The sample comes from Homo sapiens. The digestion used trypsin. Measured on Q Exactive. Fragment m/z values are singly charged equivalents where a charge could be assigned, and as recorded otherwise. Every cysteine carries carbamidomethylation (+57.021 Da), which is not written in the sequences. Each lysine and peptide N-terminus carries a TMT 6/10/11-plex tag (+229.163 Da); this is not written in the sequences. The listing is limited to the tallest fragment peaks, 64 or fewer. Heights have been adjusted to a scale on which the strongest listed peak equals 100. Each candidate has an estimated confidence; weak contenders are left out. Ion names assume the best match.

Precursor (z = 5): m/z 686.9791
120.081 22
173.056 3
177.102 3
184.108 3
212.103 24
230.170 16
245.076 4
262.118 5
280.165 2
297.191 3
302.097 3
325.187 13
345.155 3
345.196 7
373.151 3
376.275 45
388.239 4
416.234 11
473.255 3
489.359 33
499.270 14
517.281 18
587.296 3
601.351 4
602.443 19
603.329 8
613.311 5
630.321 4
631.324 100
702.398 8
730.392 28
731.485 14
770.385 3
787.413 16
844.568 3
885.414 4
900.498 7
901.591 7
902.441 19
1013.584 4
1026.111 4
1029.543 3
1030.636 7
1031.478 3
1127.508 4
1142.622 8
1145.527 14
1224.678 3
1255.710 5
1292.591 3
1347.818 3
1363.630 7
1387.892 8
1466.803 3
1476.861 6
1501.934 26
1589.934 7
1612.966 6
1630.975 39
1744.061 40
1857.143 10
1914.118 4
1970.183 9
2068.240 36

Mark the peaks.
376.275 -> y1, 489.359 -> y2, 602.443 -> y3, 731.485 -> y4, 844.568 -> y5, 901.591 -> y6, 1030.636 -> y7, 1387.892 -> y8, 1501.934 -> y9, 1630.975 -> y10, 1744.061 -> y11, 1857.143 -> y12, 2068.240 -> y14, 345.196 -> b1, 416.234 -> b2, 517.281 -> b3, 631.324 -> b4, 730.392 -> b5, 787.413 -> b6, 902.441 -> b7, 1031.478 -> b8, 1145.527 -> b10, 1292.591 -> b11, 1363.630 -> b12, 1612.966 -> y10-H2O, 1026.111 -> y14-NH3(2+), 499.270 -> b3-H2O, 613.311 -> b4-H2O, 770.385 -> b6-NH3, 885.414 -> b7-NH3, 1127.508 -> b10-H2O, 388.239 -> a2, 603.329 -> a4, 702.398 -> a5, 173.056 -> internal-GD, 184.108 -> internal-PN-CO, 212.103 -> internal-PN, 245.076 -> internal-DE, 262.118 -> internal-GGF, 302.097 -> internal-GDE, 325.187 -> internal-PNI, 601.351 -> internal-ENK, 120.081 -> imm. F, 230.170 -> whole tag

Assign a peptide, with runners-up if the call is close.
* DATNVGDEGGFAPNILENKEGLELLK: 0.99

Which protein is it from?
Alpha-enolase (ENO1, P06733), residues 203 to 228.